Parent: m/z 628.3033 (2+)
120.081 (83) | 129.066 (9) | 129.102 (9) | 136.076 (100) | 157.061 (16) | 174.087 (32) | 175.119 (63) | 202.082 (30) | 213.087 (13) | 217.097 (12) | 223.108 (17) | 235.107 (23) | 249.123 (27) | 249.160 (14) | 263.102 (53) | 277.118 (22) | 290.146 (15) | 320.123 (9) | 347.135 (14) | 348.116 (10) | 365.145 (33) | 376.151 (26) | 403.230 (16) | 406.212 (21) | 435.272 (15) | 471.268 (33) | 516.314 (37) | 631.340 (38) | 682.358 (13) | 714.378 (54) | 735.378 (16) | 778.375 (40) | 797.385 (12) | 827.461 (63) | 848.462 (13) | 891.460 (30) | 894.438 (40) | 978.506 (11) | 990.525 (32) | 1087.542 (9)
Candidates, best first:
#1 NSYLM[+15.9949]DLIDR, very strong
Elemental formula: C53H86N14O19S | Calculated monoisotopic mass: 1254.5914 Da | Explained intensity: 56% | Cleavages seen: 8 of 9 | Measured neutral mass: 1254.592 Da | Order not fixed by the main ion series: N1-S2
Interpreted peaks: Y immonium (136.076); y1 (175.119); y7-CH4SO (827.461); y6-CH4SO (714.378); y6 (778.375); y5 (631.340); y4 (516.314); b3 (365.145); a2 (174.087); y8-CH4SO (990.525); y7 (891.460); b2 (202.082); int(LM[+15.9949]D) (376.151); y3 (403.230); y2 (290.146); b3-H2O (347.135); b3-NH3 (348.116)

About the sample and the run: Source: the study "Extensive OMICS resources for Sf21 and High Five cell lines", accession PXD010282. Species listed for the study: Spodoptera frugiperda and Trichoplusia ni. Conditions of this sample: strain: Sf21; material: cells; extract: tryptic peptides, high pH reversed-phase prefractionated; method: MaxQuant Andromeda peak list, HCD FTMS. Proteolysis was carried out with trypsin. Multiply charged fragments may be listed at their singly charged m/z, since the data were charge-deconvoluted.